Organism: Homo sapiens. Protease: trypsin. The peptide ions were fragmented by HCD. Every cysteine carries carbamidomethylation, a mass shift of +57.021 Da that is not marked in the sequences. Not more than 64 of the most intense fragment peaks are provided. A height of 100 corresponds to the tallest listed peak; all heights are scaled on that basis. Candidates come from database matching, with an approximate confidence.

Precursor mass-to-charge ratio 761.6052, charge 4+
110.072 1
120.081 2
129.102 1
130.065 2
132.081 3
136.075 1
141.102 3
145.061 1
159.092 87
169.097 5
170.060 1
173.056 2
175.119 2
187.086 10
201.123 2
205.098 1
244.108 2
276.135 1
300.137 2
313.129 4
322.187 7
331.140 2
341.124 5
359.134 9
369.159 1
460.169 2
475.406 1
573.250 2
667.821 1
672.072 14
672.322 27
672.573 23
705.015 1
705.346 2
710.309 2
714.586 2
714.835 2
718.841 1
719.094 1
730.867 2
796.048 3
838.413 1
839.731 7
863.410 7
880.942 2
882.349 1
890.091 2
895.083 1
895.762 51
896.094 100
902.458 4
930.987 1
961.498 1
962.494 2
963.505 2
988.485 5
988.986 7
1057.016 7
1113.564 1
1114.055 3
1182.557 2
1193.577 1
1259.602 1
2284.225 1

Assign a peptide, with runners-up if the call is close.
DGWPAMCIHGDKSQPERDWVLNEFR
Assignment confidence: 99%

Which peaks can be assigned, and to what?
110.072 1 imm. H
120.081 2 imm. F
129.102 1 ?
130.065 2 ?
132.081 3 ?
136.075 1 ?
141.102 3 int. PA-CO
145.061 1 a2+
159.092 87 imm. W
169.097 5 int. PA
170.060 1 ?
173.056 2 b2+
175.119 2 y1+
187.086 10 ?
201.123 2 ?
205.098 1 ?
244.108 2 int. GW
276.135 1 ?
300.137 2 int. PAM
313.129 4 ?
322.187 7 y2+
331.140 2 a3+
341.124 5 b3-H2O+
359.134 9 b3+
369.159 1 ?
460.169 2 int. PAMC
475.406 1 ?
573.250 2 int. PAMCI
667.821 1 ?
672.072 14 y22++++
672.322 27 y22++++ isotope
672.573 23 y22++++ 2nd isotope
705.015 1 y17+++
705.346 2 y17+++ isotope
710.309 2 int. PAMCIH
714.586 2 ?
714.835 2 ?
718.841 1 ?
719.094 1 ?
730.867 2 y11++
796.048 3 y19+++
838.413 1 y13++
839.731 7 y20+++
863.410 7 y21+++
880.942 2 ?
882.349 1 ?
890.091 2 ?
895.083 1 ?
895.762 51 y22+++
896.094 100 y22+++ isotope
902.458 4 y14++
930.987 1 ?
961.498 1 ?
962.494 2 ?
963.505 2 y7+
988.485 5 y16++
988.986 7 y16++ isotope
1057.016 7 y17++
1113.564 1 y18++
1114.055 3 ?
1182.557 2 ?
1193.577 1 y19++
1259.602 1 ?
2284.225 1 ?